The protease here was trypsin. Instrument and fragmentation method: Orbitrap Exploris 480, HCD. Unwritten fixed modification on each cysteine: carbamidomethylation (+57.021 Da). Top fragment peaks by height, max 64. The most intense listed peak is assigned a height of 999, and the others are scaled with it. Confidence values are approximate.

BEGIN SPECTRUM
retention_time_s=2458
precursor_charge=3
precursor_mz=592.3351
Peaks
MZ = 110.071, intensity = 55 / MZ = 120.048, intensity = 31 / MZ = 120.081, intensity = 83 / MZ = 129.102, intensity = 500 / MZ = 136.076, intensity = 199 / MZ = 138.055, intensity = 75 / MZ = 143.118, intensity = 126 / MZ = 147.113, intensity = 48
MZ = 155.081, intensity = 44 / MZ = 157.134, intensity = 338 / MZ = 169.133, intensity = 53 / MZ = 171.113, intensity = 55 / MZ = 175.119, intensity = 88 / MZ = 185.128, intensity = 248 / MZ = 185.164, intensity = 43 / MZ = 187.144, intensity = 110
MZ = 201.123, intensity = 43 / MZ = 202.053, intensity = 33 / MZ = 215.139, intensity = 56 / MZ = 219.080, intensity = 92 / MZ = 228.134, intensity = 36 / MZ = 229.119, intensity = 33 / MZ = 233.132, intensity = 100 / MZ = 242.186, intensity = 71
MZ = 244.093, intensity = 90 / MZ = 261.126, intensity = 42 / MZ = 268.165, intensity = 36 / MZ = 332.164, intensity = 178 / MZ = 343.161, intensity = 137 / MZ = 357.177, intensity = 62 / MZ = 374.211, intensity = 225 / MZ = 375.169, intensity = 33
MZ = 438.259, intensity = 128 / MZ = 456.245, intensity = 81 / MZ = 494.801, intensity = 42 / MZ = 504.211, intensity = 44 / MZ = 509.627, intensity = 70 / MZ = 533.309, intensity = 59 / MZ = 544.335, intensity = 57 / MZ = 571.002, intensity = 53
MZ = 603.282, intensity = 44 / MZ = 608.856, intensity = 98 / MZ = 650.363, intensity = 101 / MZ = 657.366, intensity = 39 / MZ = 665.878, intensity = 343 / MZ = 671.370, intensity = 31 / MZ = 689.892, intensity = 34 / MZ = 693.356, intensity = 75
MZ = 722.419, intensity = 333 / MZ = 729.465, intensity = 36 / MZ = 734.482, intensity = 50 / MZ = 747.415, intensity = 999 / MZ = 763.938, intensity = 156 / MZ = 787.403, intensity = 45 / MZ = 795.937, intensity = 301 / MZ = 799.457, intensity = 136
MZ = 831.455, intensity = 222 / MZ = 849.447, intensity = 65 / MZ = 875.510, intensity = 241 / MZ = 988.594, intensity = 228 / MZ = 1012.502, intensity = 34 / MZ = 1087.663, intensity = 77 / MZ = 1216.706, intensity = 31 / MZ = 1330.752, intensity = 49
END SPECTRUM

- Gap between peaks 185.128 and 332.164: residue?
  Observed difference: 147.036. Matching residue: methionine (M) with oxidation. Residue mass: 147.035.

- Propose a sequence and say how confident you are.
  - LAM[Oxidation]INEVIKPGYAALR, probability 99%

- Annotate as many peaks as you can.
  - imm(Y), 136.076
- internal-PG, 155.081
- a_2, 157.134
- y_1, 175.119
- b_2, 185.128
- internal-EV-CO, 201.123
- internal-AM[Oxidation], 219.080
- internal-IN, 228.134
- internal-EV, 229.119
- internal-M[Oxidation]I-CO, 233.132
- internal-IK, 242.186
- internal-NE, 244.093
- internal-M[Oxidation]I, 261.126
- b_3-CH4SO, 268.165
- b_3, 332.164
- internal-NEV, 343.161
- internal-INE, 357.177
- y_7(2+), 374.211
- internal-M[Oxidation]IN, 375.169
- y_8(2+), 438.259
- internal-INEV, 456.245
- y_9(2+), 494.801
- internal-M[Oxidation]INE, 504.211
- y_10(2+), 544.335
- parent-CH4SO(3+), 571.002
- y_11(2+), 608.856
- y_6, 650.363
- y_12-NH3(2+), 657.366
- y_12(2+), 665.878
- y_13(2+), 722.419
- y_7, 747.415
- y_14-CH4SO(2+), 763.938
- b_7, 787.403
- y_14(2+), 795.937
- y_15-CH4SO(2+), 799.457
- y_15(2+), 831.455
- y_8, 875.510
- y_9, 988.594
- y_10, 1087.663
- y_11, 1216.706
- y_12, 1330.752